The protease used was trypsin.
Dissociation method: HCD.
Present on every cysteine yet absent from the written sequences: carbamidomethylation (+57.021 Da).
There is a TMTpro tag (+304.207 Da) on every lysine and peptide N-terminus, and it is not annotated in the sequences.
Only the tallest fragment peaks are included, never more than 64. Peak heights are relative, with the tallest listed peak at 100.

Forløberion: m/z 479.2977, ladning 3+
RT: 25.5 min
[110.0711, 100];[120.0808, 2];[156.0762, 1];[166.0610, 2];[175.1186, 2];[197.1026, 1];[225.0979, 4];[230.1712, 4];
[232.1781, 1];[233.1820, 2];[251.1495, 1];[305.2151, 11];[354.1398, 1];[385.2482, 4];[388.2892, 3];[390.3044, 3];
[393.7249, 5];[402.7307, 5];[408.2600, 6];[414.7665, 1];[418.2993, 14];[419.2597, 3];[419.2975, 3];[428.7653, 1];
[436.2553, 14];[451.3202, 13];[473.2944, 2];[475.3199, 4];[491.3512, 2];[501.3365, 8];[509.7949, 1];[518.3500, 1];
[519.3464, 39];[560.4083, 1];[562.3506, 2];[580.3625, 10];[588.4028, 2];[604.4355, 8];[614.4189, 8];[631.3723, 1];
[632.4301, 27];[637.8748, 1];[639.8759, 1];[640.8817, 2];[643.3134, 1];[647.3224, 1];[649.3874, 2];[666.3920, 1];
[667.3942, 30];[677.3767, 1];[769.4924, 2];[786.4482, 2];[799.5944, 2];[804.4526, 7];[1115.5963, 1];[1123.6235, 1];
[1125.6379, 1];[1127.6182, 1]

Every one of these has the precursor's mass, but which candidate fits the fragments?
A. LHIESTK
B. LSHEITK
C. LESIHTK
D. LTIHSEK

Best fit: D
For the b and y ions, the match counts are 3 for A, 3 for B, 3 for C and 12 for D.

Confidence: very high, 99%
Identified fragments:
110.0711	immonium H
519.3464	b2
667.3942	y3
632.4301	b3
418.2993	b1
451.3202	y1
305.2151	tag ion
580.3625	y2
501.3365	b2-H2O
614.4189	b3-H2O
604.4355	a3
804.4526	y4
402.7307	y4²⁺
393.7249	y4-H2O²⁺
385.2482	b4²⁺
225.0979	internal HS
390.3044	a1
473.2944	prec-H2O³⁺
491.3512	a2
649.3874	y3-H2O
769.4924	b4
786.4482	y4-H2O
562.3506	y2-H2O
428.7653	b5²⁺
354.1398	internal HSE
509.7949	y6²⁺
197.1026	internal HS-CO
251.1495	internal IH